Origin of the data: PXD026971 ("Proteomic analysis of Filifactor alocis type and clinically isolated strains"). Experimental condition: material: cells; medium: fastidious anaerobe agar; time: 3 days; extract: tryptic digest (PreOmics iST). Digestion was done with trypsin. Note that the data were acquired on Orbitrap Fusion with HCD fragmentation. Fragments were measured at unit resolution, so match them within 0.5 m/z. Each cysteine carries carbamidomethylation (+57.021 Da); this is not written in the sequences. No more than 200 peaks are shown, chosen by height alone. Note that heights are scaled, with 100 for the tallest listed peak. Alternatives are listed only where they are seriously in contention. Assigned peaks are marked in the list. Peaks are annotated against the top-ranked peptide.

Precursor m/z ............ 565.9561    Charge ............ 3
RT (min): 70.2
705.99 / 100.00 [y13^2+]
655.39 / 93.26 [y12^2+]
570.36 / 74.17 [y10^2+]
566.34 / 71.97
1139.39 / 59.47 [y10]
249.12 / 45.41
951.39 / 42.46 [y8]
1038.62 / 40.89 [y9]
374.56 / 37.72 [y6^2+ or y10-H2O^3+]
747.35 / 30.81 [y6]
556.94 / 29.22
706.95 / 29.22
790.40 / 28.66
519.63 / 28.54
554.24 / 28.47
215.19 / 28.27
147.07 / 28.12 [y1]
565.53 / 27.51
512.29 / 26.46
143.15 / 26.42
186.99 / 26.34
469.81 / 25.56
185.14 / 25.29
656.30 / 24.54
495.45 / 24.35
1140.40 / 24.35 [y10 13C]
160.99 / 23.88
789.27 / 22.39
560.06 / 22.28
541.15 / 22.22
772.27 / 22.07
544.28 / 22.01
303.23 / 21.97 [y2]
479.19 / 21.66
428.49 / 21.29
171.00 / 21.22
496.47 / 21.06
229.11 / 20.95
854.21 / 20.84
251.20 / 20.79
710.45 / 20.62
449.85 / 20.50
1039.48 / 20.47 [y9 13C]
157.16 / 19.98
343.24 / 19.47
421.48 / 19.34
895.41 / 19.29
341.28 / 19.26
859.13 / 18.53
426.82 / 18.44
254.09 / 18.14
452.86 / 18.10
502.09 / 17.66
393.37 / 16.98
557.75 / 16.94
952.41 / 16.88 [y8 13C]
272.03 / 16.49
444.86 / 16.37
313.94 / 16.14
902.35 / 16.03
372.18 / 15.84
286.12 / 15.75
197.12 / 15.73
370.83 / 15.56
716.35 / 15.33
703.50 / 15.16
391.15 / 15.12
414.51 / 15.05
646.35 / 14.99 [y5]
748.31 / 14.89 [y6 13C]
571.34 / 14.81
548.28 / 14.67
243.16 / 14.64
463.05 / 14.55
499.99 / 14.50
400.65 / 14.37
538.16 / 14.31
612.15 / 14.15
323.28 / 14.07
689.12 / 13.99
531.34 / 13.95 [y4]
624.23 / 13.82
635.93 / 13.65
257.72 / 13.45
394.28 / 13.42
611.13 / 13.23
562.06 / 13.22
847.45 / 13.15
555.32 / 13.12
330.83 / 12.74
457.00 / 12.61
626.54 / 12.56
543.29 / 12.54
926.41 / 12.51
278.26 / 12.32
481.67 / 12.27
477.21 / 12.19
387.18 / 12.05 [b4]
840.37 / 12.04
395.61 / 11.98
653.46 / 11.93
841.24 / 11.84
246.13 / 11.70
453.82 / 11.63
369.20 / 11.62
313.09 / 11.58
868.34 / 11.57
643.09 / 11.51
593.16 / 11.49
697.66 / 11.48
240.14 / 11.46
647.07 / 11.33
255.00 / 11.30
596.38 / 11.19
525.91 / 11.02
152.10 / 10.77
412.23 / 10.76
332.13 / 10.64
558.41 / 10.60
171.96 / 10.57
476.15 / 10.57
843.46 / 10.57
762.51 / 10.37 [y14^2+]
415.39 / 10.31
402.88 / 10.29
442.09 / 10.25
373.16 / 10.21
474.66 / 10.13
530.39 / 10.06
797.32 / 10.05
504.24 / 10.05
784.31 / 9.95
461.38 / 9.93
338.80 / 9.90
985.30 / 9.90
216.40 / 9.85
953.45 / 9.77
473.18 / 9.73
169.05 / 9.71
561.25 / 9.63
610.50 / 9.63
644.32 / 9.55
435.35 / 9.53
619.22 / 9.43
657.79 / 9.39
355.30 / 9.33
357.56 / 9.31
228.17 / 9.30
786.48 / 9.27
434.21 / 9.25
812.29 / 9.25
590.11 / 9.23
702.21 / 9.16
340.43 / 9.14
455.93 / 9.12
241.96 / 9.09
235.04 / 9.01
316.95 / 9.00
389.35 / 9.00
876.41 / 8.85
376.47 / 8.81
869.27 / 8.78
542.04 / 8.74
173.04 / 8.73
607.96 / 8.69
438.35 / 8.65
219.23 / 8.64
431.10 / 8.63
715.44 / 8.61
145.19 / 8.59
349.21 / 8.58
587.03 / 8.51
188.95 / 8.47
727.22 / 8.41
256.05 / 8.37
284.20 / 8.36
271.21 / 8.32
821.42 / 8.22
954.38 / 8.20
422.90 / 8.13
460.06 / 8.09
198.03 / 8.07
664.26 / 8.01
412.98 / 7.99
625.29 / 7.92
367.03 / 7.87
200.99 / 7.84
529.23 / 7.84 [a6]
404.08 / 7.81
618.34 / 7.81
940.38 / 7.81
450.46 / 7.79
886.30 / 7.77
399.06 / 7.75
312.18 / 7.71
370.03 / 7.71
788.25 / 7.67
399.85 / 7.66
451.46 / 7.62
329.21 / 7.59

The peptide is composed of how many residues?
16 residues in total.

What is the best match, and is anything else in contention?
  GDLTGITSGFTDLDRK, probability 0.99

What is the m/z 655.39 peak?
m/z: 655.39 | Ion: y12^2+ | Description: the last 12 residues (GITSGFTDLDRK), charge 2+

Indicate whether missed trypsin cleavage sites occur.
1 altogether: after R15.